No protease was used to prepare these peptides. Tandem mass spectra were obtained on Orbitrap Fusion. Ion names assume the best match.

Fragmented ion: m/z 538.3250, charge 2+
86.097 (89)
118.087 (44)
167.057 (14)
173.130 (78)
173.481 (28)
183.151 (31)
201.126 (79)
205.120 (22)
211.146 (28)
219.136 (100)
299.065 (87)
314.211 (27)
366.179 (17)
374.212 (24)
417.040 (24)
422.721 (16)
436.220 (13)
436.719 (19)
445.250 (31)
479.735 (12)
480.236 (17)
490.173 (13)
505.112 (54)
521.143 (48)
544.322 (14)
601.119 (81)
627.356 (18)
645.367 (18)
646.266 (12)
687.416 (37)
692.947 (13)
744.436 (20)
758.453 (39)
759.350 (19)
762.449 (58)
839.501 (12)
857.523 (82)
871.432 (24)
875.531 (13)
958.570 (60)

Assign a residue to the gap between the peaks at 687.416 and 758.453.
They sit 71.037 apart, and that matches alanine (A) (residue mass 71.037).

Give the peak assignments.
86.10 -> Imm-L/I, 118.09 -> y1, 173.13 -> a2, 183.15 -> int(LP-28), 201.13 -> b2, 211.15 -> int(LP), 219.14 -> y2, 314.21 -> b3, 374.21 -> int(PIY), 445.25 -> int(PIYA), 544.32 -> int(PIYAV), 645.37 -> int(PIYAVT), 687.42 -> b6, 744.44 -> y7-18, 758.45 -> b7, 762.45 -> y7, 857.52 -> b8, 875.53 -> y8, 958.57 -> b9

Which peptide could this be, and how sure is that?
1. SLLPIYAVTV [almost certain]